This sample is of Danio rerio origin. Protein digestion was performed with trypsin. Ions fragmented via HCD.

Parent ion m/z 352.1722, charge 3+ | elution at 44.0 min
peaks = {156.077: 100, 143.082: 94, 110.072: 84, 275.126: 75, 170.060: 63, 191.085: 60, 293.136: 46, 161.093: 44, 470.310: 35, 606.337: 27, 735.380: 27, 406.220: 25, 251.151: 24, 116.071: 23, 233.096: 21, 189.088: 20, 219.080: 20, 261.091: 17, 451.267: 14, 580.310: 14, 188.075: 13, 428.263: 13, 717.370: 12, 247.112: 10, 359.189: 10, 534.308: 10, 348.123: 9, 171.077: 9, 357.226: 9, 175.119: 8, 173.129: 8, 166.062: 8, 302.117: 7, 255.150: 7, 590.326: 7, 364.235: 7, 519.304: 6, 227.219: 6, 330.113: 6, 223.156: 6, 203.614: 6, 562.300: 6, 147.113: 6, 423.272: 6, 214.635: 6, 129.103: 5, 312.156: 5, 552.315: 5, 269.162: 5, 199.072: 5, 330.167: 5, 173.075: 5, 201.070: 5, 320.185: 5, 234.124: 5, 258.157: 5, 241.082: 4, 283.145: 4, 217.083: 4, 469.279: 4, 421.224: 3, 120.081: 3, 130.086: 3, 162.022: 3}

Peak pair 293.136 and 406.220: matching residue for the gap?
The gap is 113.084, which matches leucine or isoleucine (L/I), residue mass 113.084.

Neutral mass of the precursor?
M = (m/z − 1.00728) × 3 = 1053.495 Da.

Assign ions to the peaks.
immonium H 110.072, y1 156.077, a2 161.093, b2-H2O 171.077, b2 189.088, y3++ 203.614, y2-H2O 275.126, y2 293.136, b3-H2O 302.117, ESL-H2O internal 312.156, SME-H2O internal 330.113, ESL internal 330.167, SME internal 348.123, y6-H2O++ 359.189, LIH internal 364.235, y3 406.220, SLIH internal 451.267, y4 519.304, y5 606.337, y6-H2O 717.370, y6 735.380

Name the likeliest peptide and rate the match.
TSMESLIHH (confident, 99%)

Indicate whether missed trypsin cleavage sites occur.
No missed sites.

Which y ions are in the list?
y1, y2, y3, y4, y5 and y6.